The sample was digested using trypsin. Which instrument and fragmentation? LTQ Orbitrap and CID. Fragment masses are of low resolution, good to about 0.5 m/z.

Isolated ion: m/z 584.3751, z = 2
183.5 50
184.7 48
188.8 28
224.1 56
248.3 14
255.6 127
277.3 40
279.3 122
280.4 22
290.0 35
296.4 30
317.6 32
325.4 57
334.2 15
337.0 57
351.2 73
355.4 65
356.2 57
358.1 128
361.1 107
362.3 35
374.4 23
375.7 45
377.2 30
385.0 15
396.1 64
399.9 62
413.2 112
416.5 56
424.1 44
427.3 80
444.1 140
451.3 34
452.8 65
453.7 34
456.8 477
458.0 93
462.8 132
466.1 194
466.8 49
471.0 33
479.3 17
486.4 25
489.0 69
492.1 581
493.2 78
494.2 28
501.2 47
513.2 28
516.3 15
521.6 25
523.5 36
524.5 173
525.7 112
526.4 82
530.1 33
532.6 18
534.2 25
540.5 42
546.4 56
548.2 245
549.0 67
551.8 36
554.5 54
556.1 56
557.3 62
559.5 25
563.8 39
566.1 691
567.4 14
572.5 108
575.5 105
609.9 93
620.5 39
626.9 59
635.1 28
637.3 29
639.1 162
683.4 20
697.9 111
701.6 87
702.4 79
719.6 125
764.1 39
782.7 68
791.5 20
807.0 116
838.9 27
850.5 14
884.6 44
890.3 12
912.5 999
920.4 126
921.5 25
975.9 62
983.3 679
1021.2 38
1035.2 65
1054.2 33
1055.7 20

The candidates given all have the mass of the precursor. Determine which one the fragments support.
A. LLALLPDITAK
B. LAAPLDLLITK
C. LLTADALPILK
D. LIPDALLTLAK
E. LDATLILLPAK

The peptide is LAAPLDLLITK (B).

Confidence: 0.90
Ions assigned: 361.1: y3; 456.8: y8++; 466.1: b5; 492.1: y9++; 575.5: prec-H2O++; 912.5: y8; 920.4: b9; 921.5: b9 isotope; 983.3: y9